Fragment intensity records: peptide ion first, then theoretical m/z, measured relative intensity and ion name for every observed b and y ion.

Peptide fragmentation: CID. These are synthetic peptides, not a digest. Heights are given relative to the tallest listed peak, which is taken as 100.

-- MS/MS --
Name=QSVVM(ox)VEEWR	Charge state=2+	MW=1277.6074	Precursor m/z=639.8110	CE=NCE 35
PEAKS
216.098|5 [b2] 315.166|10 [b3] 359.680|1 [y5++]
361.198|52 [y2] 414.235|5 [b4] 433.197|8 [y6++]
482.731|36 [y7++] 490.241|45 [y3] 532.266|10 [y8++]
561.270|4 [b5] 619.283|90 [y4] 660.339|4 [b6]
718.352|88 [y5] 789.381|7 [b7] 865.387|100 [y6]
918.424|9 [b8] 964.456|43 [y7] 1063.524|17 [y8]
1104.503|5 [b9] 1150.556|3 [y9]

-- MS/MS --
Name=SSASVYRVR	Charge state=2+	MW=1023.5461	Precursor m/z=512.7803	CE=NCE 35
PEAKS
175.071|100 [b2] 175.119|100 [y1] 246.108|11 [b3]
274.187|35 [y2] 297.180|24 [y4++] 333.140|17 [b4]
346.714|18 [y5++] 376.190|3 [b7++] 390.230|43 [y6++]
425.725|60 [b8++] 425.748|60 [y7++] 430.288|20 [y3]
432.209|8 [b5] 469.264|34 [y8++] 593.352|57 [y4]
595.272|3 [b6] 692.420|21 [y5] 751.373|69 [b7]
779.452|25 [y6] 850.442|89 [b8] 850.489|89 [y7]
937.521|1 [y8]

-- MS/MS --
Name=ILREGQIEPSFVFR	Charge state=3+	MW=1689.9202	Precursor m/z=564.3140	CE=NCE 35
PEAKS
175.119|1 [y1] 211.132|1 [y3++] 227.175|1 [b2]
284.666|1 [y4++] 285.174|1 [b5++] 322.187|5 [y2]
328.182|1 [y5++] 349.203|3 [b6++] 376.708|75 [y6++]
383.277|6 [b3] 405.745|9 [b7++] 421.256|4 [y3]
441.229|3 [y7++] 470.267|93 [b8++] 497.771|3 [y8++]
512.319|4 [b4] 518.793|4 [b9++] 568.324|4 [y4]
569.341|2 [b5] 590.311|1 [y10++] 635.843|1 [b11++]
654.833|1 [y11++] 655.356|5 [y5] 685.377|2 [b12++]
697.399|10 [b6] 732.883|7 [y12++] 752.409|100 [y6]
758.912|1 [b13++] 789.425|2 [y13++] 810.483|10 [b7]
881.452|8 [y7] 939.526|29 [b8] 994.536|1 [y8]
1123.611|1 [b10]

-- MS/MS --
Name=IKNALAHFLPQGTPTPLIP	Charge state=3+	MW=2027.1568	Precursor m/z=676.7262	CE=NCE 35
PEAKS
229.155|1 [y2] 342.239|1 [y3] 356.229|1 [b3]
374.727|1 [b7++] 427.266|1 [b4] 439.292|1 [y4]
448.261|1 [b8++] 504.803|1 [b9++] 540.339|1 [y5]
540.350|1 [b5] 611.388|1 [b6] 617.359|1 [b11++]
645.870|1 [b12++] 696.393|1 [b13++] 738.440|1 [y7]
744.914|1 [y14++] 744.920|1 [b14++] 795.444|2 [b15++]
795.461|2 [y8] 801.456|1 [y15++] 836.975|1 [y16++]
893.996|1 [y17++] 895.515|1 [b8] 900.512|27 [b17++]
957.054|49 [b18++] 958.044|100 [y18++] 1008.599|1 [b9]
1020.572|1 [y10] 1105.652|1 [b10] 1133.656|1 [y11]
1280.725|1 [y12] 1290.732|1 [b12] 1391.779|1 [b13]

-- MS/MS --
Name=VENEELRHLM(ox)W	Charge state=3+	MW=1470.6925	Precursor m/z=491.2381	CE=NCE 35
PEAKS
205.097|5 [y1] 229.118|14 [b2] 343.161|1 [b3]
352.133|4 [y2] 379.692|1 [y5++] 436.234|7 [y6++]
465.217|2 [y3] 472.204|5 [b4] 500.755|1 [y7++]
504.249|3 [b8++] 560.791|5 [b9++] 565.277|1 [y8++]
601.246|1 [b5] 602.276|4 [y4] 622.298|100 [y9++]
634.309|28 [b10++] 686.819|79 [y10++] 714.330|1 [b6]
758.377|1 [y5] 870.432|1 [b7] 871.461|1 [y6]
1000.503|1 [y7] 1007.490|1 [b8]

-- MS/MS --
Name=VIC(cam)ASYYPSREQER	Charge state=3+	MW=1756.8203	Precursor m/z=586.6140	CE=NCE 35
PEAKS
175.119|1 [y1] 213.160|5 [b2] 216.614|1 [y3++]
281.135|1 [y4++] 304.162|1 [y2] 359.186|1 [y5++]
373.190|5 [b3] 402.702|1 [y6++] 432.220|1 [y3]
444.228|1 [b4] 451.228|3 [y7++] 531.260|1 [b5]
532.760|3 [y8++] 561.263|1 [y4] 599.290|1 [b10++]
614.291|6 [y9++] 657.807|8 [y10++] 663.811|1 [b11++]
693.326|23 [y11++] 694.323|6 [b6] 717.364|1 [y5]
727.840|1 [b12++] 773.341|100 [y12++] 792.362|1 [b13++]
804.396|1 [y6] 829.883|2 [y13++] 857.386|1 [b7]
901.449|1 [y7] 954.439|1 [b8] 1041.471|1 [b9]
1197.572|1 [b10] 1314.607|1 [y10]

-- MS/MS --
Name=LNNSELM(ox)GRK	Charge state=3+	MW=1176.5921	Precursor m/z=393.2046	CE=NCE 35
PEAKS
147.113|1 [y1] 228.134|12 [b2] 254.139|1 [y4++]
303.214|1 [y2] 310.681|11 [y5++] 342.177|2 [b3]
360.235|4 [y3] 375.202|8 [y6++] 418.718|10 [y7++]
429.209|1 [b4] 475.740|100 [y8++] 507.271|8 [y4]
516.251|5 [b9++] 532.761|83 [y9++] 558.252|1 [b5]
620.355|1 [y5] 671.336|1 [b6] 749.397|1 [y6]
836.429|1 [y7] 875.393|1 [b8]

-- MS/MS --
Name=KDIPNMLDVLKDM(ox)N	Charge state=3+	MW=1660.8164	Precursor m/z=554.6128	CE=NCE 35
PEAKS
179.110|1 [b3++] 244.129|5 [b2] 262.113|5 [y4++]
280.096|2 [y2] 284.658|2 [b5++] 318.655|6 [y5++]
350.178|15 [b6++] 357.213|41 [b3] 368.189|17 [y6++]
395.123|11 [y3] 406.720|39 [b7++] 425.702|12 [y7++]
454.266|7 [b4] 464.234|34 [b8++] 482.244|15 [y8++]
513.768|74 [b9++] 523.218|72 [y4] 547.765|2 [y9++]
568.309|18 [b5] 570.310|43 [b10++] 604.786|6 [y10++]
634.358|15 [b11++] 636.302|100 [y5] 653.312|25 [y11++]
691.871|14 [b12++] 699.349|62 [b6] 709.855|10 [y12++]
735.371|22 [y6] 765.389|91 [b13++] 767.368|11 [y13++]
812.433|20 [b7] 850.398|62 [y7] 927.460|28 [b8]
963.482|3 [y8] 1026.529|13 [b9] 1094.522|1 [y9]
1139.613|2 [b10] 1267.708|1 [b11]